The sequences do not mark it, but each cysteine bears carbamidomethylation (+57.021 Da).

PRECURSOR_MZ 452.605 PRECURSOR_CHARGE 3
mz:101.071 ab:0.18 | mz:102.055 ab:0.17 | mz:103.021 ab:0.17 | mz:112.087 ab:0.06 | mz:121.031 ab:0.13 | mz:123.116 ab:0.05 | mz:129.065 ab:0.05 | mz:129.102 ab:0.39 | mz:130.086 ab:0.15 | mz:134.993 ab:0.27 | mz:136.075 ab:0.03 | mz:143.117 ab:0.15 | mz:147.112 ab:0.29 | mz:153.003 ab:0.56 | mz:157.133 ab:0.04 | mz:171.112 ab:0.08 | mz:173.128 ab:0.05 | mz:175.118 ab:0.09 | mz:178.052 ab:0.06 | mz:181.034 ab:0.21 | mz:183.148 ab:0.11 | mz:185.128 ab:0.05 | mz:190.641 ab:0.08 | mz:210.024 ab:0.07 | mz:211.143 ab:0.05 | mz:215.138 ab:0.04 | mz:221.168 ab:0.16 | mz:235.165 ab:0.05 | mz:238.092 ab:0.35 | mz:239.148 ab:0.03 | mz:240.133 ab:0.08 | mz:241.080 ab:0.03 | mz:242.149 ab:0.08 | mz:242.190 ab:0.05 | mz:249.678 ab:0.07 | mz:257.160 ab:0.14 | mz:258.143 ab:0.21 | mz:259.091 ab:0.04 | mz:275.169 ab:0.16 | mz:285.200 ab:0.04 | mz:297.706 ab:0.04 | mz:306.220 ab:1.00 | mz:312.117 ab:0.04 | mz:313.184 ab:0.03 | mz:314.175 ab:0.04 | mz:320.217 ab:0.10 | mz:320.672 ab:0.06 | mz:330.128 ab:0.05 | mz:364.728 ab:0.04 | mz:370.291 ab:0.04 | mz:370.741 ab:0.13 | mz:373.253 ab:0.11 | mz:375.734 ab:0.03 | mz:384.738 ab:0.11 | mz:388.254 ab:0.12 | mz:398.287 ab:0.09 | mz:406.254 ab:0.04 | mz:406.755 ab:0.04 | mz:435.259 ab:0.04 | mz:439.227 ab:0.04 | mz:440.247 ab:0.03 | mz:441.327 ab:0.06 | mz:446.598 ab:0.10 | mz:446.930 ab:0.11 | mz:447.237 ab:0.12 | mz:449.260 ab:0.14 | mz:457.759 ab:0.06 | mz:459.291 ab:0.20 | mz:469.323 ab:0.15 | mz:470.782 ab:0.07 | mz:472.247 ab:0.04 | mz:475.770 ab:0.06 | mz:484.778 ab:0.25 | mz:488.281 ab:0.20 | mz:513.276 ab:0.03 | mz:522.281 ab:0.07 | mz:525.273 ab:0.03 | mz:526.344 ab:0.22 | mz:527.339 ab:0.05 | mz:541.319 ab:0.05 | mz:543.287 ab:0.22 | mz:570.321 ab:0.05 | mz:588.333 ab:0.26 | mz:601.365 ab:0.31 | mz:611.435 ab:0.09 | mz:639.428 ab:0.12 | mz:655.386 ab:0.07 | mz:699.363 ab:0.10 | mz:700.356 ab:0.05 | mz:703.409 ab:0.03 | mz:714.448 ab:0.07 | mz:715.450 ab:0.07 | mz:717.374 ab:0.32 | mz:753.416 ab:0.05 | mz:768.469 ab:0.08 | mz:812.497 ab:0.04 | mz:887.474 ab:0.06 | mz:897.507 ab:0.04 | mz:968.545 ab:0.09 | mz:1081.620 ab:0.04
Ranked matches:
* TKLRATPEAIQK (confidence 85%)
Chemical formula: C59H106N18O18; Calculated monoisotopic mass: 1354.7932 Da; Intensity explained: 33%; Backbone bonds with an ion: 5 of 11; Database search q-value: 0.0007; Neutral mass: 1354.793 Da; Order not shown by the fragments: T1-P7
Annotated peaks: 101.071: immonium Q, 102.055: immonium E, 112.087: immonium R-NH3, 129.102: y_1-H2O, 130.086: y_1-NH3, 147.112: y_1, 257.160: y_2-H2O, 258.143: y_2-NH3, 275.169: y_2, 313.184: internal AIQ, 375.734: b_7-H2O²⁺, 384.738: b_7²⁺, 388.254: y_3, 398.287: internal KLR, 446.598: precursor-H2O³⁺, 446.930: precursor-NH3³⁺, 449.260: b_8²⁺, 459.291: y_4, 469.323: internal KLRA, 475.770: b_9-H2O²⁺, 484.778: b_9²⁺, 541.319: b_10²⁺, 570.321: y_5-H2O, 588.333: y_5, 768.469: b_7, 897.507: b_8, 968.545: b_9, 1081.620: b_10

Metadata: Species listed for the study: Homo sapiens and Mus musculus. The enzyme used for digestion was trypsin. The mass spectrometer was Q Exactive.